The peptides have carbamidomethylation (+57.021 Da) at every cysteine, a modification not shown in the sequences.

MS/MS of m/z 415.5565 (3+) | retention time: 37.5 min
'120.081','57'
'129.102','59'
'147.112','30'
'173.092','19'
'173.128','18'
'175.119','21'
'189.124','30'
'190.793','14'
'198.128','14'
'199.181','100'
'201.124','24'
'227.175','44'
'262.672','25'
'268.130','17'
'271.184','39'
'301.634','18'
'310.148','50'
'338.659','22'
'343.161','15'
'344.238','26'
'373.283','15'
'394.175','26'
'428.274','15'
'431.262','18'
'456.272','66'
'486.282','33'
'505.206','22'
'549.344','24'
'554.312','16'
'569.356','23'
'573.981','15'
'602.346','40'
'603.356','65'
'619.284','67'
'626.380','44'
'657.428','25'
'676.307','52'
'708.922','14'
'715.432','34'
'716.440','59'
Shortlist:
  RLWLGPQCSK | near certain, 99%
Modified residues: only the fixed ones
Chemical formula: C55H89N17O14S
Monoisotopic mass: 1243.6496 Da
Share of listed intensity explained: 38%
Order not shown by the fragments: R1-W3, P6-Q7, C8-S9
Annotation: y5+ at 619.28; b3+ at 456.27; y1-H2O+ at 129.10; y6+ at 676.31; y5++ at 310.15; b5+ at 626.38; y1+ at 147.11; y3+ at 394.18; b4+ at 569.36; y4-NH3+ at 505.21; y6++ at 338.66; y5-NH3++ at 301.63; a3+ at 428.27

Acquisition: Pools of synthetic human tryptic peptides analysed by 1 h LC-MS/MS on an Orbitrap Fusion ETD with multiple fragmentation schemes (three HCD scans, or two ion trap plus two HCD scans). Acquired with HCD fragmentation. Source: synthetic peptides.